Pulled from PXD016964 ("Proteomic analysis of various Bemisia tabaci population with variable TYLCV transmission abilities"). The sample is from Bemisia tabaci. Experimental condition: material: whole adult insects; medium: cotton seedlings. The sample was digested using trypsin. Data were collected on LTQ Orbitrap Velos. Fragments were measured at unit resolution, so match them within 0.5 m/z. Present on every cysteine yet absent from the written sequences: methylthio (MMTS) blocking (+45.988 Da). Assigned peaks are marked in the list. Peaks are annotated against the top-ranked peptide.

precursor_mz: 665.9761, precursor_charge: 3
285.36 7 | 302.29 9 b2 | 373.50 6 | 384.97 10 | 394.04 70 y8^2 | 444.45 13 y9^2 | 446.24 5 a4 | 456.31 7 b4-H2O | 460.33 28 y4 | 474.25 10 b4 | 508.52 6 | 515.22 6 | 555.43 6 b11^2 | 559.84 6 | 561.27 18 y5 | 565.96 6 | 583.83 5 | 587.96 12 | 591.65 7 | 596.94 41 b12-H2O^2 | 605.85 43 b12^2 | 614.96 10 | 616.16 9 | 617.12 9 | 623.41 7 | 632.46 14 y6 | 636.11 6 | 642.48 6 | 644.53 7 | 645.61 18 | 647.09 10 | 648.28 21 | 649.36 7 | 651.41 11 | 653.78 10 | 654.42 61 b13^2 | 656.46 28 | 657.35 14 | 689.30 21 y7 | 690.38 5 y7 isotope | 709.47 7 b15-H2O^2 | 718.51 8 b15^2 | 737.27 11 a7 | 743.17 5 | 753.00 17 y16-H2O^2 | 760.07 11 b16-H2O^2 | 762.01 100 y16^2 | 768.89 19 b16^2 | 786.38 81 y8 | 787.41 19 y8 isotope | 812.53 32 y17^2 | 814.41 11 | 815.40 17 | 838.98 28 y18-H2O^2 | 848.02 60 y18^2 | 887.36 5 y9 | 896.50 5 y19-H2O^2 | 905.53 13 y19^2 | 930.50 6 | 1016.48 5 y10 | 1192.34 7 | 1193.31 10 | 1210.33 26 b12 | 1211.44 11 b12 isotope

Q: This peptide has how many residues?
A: 20 residues.

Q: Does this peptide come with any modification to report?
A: The answer is no.

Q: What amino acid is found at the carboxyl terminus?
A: R = arginine.

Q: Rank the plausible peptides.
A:
  WDATPGHAGSETPGATPSTR, 99%